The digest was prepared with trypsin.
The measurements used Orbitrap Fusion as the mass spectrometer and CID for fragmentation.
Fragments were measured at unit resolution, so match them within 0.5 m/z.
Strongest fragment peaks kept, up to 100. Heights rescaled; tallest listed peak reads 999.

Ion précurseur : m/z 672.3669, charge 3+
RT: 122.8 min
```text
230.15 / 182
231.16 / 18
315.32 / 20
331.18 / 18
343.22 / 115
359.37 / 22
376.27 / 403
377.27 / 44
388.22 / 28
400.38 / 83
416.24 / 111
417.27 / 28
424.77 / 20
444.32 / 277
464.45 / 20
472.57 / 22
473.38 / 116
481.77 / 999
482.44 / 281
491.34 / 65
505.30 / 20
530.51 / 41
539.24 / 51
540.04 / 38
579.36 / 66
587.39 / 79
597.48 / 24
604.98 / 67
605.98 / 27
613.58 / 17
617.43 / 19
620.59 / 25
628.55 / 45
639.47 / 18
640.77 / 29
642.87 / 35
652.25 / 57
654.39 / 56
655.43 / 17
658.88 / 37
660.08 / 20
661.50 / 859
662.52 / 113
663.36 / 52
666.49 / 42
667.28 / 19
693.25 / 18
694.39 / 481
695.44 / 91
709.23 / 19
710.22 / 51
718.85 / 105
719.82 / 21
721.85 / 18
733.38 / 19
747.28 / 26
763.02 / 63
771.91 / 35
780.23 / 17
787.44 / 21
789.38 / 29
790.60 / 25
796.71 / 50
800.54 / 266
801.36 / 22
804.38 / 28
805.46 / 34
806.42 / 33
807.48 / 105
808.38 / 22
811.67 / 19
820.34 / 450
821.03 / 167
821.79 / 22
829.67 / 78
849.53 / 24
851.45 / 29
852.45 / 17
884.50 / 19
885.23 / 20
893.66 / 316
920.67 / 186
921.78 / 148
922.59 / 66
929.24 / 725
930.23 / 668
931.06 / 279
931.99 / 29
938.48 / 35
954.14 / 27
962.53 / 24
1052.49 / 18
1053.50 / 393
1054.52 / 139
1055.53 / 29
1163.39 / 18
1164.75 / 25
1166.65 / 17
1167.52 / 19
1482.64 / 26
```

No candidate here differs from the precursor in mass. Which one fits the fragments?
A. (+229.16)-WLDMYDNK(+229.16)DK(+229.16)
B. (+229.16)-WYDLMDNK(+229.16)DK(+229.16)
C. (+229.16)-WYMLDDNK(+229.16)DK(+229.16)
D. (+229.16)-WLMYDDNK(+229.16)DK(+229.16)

Pick B, (+229.16)-WYDLMDNK(+229.16)DK(+229.16).

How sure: 99%
Fragment ions: 481.77 (y4^2), 661.50 (y7^2), 694.39 (b3), 820.34 (b9^2), 376.27 (y1), 1053.50 (b6), 800.54 (y9^2), 1054.52 (b6 iso1), 473.38 (y2-H2O), 416.24 (b1), 718.85 (y8^2), 807.48 (b4), 695.44 (b3 iso1), 604.98 (y6^2), 579.36 (b2), 491.34 (y2), 763.02 (b8^2), 539.24 (y5^2), 377.27 (y1 iso1), 938.48 (b5), 789.38 (b4-H2O), 417.27 (b1 iso1), 388.22 (a1), 962.53 (y4), 808.38 (b4 iso1), 1167.52 (b7)